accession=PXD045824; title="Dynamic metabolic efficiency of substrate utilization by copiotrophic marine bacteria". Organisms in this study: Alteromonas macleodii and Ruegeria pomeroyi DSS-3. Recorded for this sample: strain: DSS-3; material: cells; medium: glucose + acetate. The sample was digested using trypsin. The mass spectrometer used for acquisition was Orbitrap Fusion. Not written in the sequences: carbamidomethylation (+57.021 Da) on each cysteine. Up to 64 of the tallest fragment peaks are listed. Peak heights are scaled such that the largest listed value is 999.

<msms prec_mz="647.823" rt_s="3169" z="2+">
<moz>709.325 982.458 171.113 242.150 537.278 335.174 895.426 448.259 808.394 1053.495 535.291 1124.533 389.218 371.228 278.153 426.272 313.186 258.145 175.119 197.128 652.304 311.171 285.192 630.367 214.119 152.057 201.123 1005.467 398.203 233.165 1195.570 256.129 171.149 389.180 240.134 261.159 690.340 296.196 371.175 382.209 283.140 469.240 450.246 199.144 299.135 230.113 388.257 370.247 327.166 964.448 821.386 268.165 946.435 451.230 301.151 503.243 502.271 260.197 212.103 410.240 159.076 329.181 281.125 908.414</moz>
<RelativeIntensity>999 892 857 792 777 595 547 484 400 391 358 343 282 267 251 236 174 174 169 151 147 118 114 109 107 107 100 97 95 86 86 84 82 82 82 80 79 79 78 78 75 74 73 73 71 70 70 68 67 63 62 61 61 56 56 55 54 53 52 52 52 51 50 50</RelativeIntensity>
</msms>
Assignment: VAAASSVGDSGFAR
How sure: near certain
Not ruled out: -
Calculated monoisotopic mass: 1293.6313 Da; Explained intensity: 59%; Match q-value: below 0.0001; Species: Ruegeria pomeroyi
Fragment ions:
175.119: y1
450.246: y4
537.278: y5
652.304: y6
709.325: y7
808.394: y8
895.426: y9
982.458: y10
1053.495: y11
1124.533: y12
1195.570: y13
171.113: b2
242.150: b3
313.186: b4
964.448: y10-H2O
382.209: b5-H2O
469.240: b6-H2O
285.192: a4
159.076: internal-AS
212.103: internal-AAS-H2O
214.119: internal-AAA
230.113: internal-AAS
301.151: internal-AAAS